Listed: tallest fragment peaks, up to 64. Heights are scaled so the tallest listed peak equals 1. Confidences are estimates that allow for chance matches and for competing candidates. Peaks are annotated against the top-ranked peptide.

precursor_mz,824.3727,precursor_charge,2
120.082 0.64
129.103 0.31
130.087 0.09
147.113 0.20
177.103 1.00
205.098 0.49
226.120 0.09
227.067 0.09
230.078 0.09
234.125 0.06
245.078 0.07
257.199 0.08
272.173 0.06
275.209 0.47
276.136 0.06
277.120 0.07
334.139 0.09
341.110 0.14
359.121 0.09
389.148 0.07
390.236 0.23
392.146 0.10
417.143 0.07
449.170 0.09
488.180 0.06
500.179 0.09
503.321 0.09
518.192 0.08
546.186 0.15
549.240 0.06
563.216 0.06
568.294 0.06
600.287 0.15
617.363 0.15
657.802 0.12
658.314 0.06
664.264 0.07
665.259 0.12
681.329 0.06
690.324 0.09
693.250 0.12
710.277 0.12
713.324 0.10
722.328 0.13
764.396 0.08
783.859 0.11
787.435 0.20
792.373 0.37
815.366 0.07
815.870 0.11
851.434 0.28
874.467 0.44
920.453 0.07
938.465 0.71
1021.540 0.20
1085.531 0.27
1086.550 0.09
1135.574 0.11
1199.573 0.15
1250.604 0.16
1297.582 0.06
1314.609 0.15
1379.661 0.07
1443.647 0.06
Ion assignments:
mz,ion
147.113,y1
275.209,y2
390.236,y3
503.321,y4
617.363,y5
764.396,y6
851.434,y7
938.465,y8
1085.531,y9
1199.573,y10
600.287,y10(2+)
1314.609,y11
657.802,y11(2+)
1443.647,y12
722.328,y12(2+)
205.098,b2
334.139,b3
449.170,b4
563.216,b5
710.277,b6
129.103,y1-H2O
130.087,y1-NH3
257.199,y2-H2O
787.435,y7-CH4SO
874.467,y8-CH4SO
920.453,y8-H2O
1021.540,y9-CH4SO
1135.574,y10-CH4SO
568.294,y10-CH4SO(2+)
1250.604,y11-CH4SO
1297.582,y11-NH3
690.324,y12-CH4SO(2+)
713.324,y12-H2O(2+)
546.186,b5-NH3
693.250,b6-NH3
177.103,a2
792.373,parent-CH4SO(2+)
815.366,parent-H2O(2+)
815.870,parent-NH3(2+)
227.067,int ED-H2O
230.078,int DN
245.078,int ED
277.120,int FE
341.110,int EDN-H2O
359.121,int EDN
392.146,int FED
120.082,imm F
Matches:
1) GFEDNFSSM(+15.99)NLDKK | secure, 99%
Modifications: oxidation on M9; Explained intensity: 88%; Organism: Homo sapiens

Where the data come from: The sample was taken from Homo sapiens. Frag. method: HCD.